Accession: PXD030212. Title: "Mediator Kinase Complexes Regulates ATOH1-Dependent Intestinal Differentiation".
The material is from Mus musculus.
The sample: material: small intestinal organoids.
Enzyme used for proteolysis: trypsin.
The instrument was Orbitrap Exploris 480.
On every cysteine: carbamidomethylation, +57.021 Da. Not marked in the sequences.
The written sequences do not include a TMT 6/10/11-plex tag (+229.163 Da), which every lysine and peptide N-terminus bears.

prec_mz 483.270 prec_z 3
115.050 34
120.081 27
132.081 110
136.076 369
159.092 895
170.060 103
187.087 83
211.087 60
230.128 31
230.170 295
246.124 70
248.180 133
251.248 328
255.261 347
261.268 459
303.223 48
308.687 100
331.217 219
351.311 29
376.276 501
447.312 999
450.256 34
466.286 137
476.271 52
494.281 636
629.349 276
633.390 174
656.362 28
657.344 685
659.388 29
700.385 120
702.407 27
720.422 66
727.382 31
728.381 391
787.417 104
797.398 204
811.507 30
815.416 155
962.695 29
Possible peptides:
* TYYASWAK (0.99)
Modified residues: only the fixed ones
Intensity explained: 76%
Bond coverage: 7 of 7
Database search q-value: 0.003
Order not fixed by the main ion series: none
Fragment ions:
115.050 34 none
120.081 27 none
132.081 110 none
136.076 369 immonium Y
159.092 895 immonium W
170.060 103 none
187.087 83 none
211.087 60 none
230.128 31 none
230.170 295 cleaved tag
246.124 70 none
248.180 133 none
251.248 328 none
255.261 347 none
261.268 459 none
303.223 48 a1
308.687 100 y3-17^2+
331.217 219 b1
351.311 29 none
376.276 501 y1
447.312 999 y2
450.256 34 none
466.286 137 a2
476.271 52 b2-18
494.281 636 b2
629.349 276 a3
633.390 174 y3
656.362 28 none
657.344 685 b3
659.388 29 none
700.385 120 a4
702.407 27 y4-18
720.422 66 y4
727.382 31 none
728.381 391 b4
787.417 104 a5
797.398 204 b5-18
811.507 30 none
815.416 155 b5
962.695 29 none